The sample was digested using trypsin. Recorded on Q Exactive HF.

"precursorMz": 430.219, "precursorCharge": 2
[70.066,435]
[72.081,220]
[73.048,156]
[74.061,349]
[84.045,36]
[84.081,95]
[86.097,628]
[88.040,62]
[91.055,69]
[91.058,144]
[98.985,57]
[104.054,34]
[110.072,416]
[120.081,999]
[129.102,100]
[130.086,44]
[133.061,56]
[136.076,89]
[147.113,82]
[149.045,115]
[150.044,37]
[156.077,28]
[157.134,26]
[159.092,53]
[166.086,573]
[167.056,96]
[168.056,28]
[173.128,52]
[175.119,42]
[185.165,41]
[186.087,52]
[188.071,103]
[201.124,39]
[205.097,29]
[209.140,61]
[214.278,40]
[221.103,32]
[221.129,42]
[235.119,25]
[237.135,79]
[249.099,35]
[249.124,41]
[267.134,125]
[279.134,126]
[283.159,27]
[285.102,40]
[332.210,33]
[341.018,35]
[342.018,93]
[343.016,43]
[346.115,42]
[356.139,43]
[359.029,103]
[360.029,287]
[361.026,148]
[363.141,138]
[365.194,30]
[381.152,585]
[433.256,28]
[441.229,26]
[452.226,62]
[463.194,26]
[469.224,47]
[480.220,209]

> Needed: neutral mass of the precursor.
That works out to 858.423 Da: (m/z − 1.00728) × 2.

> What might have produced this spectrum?
DQHVITF
Probability: 0.85

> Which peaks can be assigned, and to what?
72.081 V immonium, 74.061 T immonium, 84.045 Q-NH3 immonium, 86.097 L/I immonium, 88.040 a1, 110.072 H immonium, 120.081 F immonium, 166.086 y1, 209.140 internal-HV-CO, 237.135 internal-HV, 249.124 y2-H2O, 267.134 y2, 363.141 b3-H2O, 365.194 internal-QHV, 381.152 b3, 452.226 a4, 463.194 b4-NH3, 480.220 b4

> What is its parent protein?
Insulinase family protein (EIH03_14370, A0AB37XNM0), residues 83 to 89; it is shared, with other genes numbering 17.

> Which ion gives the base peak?
The ion at m/z 120.081 is F immonium, corresponding to the immonium ion of phenylalanine.